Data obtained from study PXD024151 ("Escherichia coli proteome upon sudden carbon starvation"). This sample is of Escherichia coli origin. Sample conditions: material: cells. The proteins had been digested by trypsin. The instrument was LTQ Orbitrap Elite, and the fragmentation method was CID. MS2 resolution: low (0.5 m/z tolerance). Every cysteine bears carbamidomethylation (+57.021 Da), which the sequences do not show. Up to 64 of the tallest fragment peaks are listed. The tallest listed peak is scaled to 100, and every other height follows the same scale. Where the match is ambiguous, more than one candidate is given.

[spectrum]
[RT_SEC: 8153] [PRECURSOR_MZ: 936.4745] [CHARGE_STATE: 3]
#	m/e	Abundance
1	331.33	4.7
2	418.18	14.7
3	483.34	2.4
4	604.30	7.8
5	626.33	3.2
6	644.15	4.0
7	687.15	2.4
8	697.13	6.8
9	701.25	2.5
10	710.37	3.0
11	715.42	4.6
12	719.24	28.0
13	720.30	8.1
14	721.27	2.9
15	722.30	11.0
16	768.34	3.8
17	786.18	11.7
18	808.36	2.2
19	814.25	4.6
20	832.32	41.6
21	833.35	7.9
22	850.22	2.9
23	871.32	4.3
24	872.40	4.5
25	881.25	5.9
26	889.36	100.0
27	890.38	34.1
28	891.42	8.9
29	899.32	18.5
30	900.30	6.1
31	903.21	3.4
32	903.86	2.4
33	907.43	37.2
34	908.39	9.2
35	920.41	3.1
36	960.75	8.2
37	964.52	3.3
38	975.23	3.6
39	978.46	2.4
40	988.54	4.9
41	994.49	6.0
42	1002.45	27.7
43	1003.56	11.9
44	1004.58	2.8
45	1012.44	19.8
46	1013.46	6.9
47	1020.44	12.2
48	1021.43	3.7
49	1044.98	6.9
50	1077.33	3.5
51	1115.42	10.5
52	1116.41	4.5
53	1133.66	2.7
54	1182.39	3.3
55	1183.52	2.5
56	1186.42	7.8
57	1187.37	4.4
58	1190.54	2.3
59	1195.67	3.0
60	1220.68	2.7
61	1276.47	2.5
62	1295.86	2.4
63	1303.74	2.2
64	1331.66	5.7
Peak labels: y4 (418.18); y6 +DA (604.30); y7 +D (719.24); y8 +L (832.32); y9 +G (889.36); y10 +I (1002.45); b7 (808.36); b8 +V (907.43); b11 +PEG (1190.54); b14²⁺ +TGA (710.37); b20²⁺ (988.54); b21²⁺ +L (1044.98); b24²⁺ +DDA (1195.67); y9-H2O (871.32); b10-H2O or y11 (1115.42); y7 isotope (720.30); y8 isotope (833.35); y9 isotope (890.38); b8 isotope (908.39); y10 isotope (1003.56)
Candidate: GKFM[+15.9949]QEAVPEGTGAMAAIIGLDDASIAK 0.99
Mods: oxidation on M4
Calculated mass: 2806.3881 Da
Explained intensity: 61%
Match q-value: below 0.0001
Precursor neutral mass: 2806.402 Da